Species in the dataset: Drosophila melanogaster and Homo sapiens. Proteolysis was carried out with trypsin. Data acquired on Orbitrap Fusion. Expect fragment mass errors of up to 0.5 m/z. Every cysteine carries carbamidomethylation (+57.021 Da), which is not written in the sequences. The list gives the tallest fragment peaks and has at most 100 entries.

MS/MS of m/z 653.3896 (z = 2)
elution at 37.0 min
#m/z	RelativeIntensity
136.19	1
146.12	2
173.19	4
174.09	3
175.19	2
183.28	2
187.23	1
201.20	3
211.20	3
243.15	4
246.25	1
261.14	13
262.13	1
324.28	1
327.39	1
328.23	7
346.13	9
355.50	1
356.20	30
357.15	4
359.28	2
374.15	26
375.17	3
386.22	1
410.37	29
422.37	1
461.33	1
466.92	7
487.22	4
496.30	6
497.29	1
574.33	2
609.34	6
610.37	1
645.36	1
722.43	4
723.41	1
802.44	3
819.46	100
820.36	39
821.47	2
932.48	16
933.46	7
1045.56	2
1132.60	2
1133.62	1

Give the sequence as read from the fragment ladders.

Precursor neutral mass is 1304.765 Da (m/z 653.3896, charge state 2+).

y series | from C-terminus | start H2O + H+ (19.018):
y ion 359.28: +340.26 = residues left unassigned
y ion 496.30: +137.02 = H
y ion 609.34: +113.04 = L/I
y ion 722.43: +113.09 = L/I
y ion 819.46: +97.03 = P
y ion 932.48: +113.02 = L/I
y ion 1132.60: +200.12 = a mass that would fit A + E, or L/I + S, or T + V
Remaining mass between the last y ion and MH+: 173.17 = residues left unassigned

Here is the b series, read from the N-terminus and starting from a proton (1.007):
b2 261.14: +260.13 = a mass that would fit E + M, or F + L/I, or L/I + M(+15.99), or P + Y
b3 374.15: +113.01 = L/I
b4 487.22: +113.07 = L/I

Across the two ladders, b 261.14 to the complement of y 1132.60: 86.96 = S

These steps get as far as [gap 173.17]SLLPLLH[gap 340.26], leaving the gaps open. Read L as L or I.

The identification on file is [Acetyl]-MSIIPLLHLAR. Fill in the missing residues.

173.17 = [Acetyl]-M (calculated 173.051)
340.26 = LAR (calculated 340.222)
Peptide mass: 1304.764 Da (calculated).

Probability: 99%
Annotation: 243.15 -> b2-H2O+, 261.14 -> b2+, 346.13 -> a3+, 356.20 -> b3-H2O+, 359.28 -> y3+, 374.15 -> b3+, 375.17 -> b3+ 13C, 410.37 -> y7++, 466.92 -> y8++, 487.22 -> b4+, 496.30 -> y4+, 497.29 -> y4+ 13C, 609.34 -> y5+, 610.37 -> y5+ 13C, 722.43 -> y6+, 723.41 -> y6+ 13C, 802.44 -> y7-NH3+, 819.46 -> y7+, 820.36 -> y7+ 13C, 932.48 -> y8+, 933.46 -> y8+ 13C, 1132.60 -> y10+, 1133.62 -> y10+ 13C